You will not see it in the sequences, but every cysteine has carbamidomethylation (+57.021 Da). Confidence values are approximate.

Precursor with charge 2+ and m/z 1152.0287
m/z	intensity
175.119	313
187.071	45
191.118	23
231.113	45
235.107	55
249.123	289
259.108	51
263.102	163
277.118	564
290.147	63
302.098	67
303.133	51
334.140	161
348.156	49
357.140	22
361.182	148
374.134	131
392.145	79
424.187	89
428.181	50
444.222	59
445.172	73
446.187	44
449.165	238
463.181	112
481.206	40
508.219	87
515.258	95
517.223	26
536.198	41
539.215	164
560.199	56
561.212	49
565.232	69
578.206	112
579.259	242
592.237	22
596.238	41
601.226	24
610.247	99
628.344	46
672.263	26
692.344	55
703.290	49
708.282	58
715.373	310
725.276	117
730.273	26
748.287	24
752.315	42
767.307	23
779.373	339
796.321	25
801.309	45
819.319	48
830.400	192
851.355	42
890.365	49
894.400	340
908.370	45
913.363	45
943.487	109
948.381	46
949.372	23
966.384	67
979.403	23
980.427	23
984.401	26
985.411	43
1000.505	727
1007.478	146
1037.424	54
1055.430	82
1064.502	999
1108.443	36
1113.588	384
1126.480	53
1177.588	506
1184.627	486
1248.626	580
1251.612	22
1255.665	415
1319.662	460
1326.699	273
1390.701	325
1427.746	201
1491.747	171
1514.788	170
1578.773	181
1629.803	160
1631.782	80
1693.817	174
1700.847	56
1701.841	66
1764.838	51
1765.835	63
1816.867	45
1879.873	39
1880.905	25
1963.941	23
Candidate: FEFDADSTAAALGIDSIAM(+15.99)ADR
Estimated probability: 0.99
Explained intensity: 88%; Bonds covered: 20 of 21; Organism: Bdellovibrio bacteriovorus; Observed mass: 2302.043 Da
Peak identities: 1064.502 [y10+] | 1000.505 [y10-CH4SO+] | 1248.626 [y12+] | 277.118 [b2+] | 1177.588 [y11+] | 1184.627 [y12-CH4SO+] | 1319.662 [y13+] | 1255.665 [y13-CH4SO+] | 1113.588 [y11-CH4SO+] | 894.400 [y8+] | 779.373 [y7+] | 1390.701 [y14+] | 175.119 [y1+] | 715.373 [y7-CH4SO+] | 249.123 [a2+] | 1326.699 [y14-CH4SO+] | 579.259 [y5+] | 449.165 [internal-FDAD] | 1427.746 [y15-CH4SO+] | 830.400 [y8-CH4SO+] | 1578.773 [y16+] | 1693.817 [y17+] | 1491.747 [y15+] | 1514.788 [y16-CH4SO+] | 539.215 [b4+] | 263.102 [internal-FD] | 334.140 [internal-FDA] | 1629.803 [y17-CH4SO+] | 361.182 [y3+] | 1007.478 [y9+] | 374.134 [internal-EFD-H2O] | 725.276 [b6+] | 463.181 [internal-EFDA] | 943.487 [y9-CH4SO+] | 610.247 [b5+] | 515.258 [y5-CH4SO+] | 424.187 [b3+] | 508.219 [y4+] | 1055.430 [b10+] | 392.145 [internal-EFD] | 966.384 [b9-H2O+] | 302.098 [internal-DAD] | 1701.841 [y18-CH4SO+ isotope] | 290.147 [y2+] | 1765.835 [y18+ isotope] | 444.222 [y4-CH4SO+] | 1700.847 [y18-CH4SO+] | 235.107 [internal-FD-CO] | 692.344 [y6+] | 1037.424 [b10-H2O+] | 1126.480 [b11+] | 259.108 [b2-H2O+] | 1764.838 [y18+] | 628.344 [y6-CH4SO+] | 187.071 [internal-DA] | 913.363 [b8+] | 1879.873 [y19+] | 1108.443 [b11-H2O+] | 984.401 [b9+] | 592.237 [b5-H2O+]

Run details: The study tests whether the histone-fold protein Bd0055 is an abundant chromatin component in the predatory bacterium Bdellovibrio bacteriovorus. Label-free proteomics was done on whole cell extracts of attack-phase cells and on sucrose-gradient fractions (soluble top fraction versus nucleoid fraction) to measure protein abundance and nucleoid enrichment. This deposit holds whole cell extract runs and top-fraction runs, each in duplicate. Experimental condition: organism: Bdellovibrio bacteriovorus; material: cells; extract: whole cell extract; method: Q Exactive, HCD, 120 min gradient. Proteins were subjected to digestion with trypsin. The data were collected using HCD fragmentation.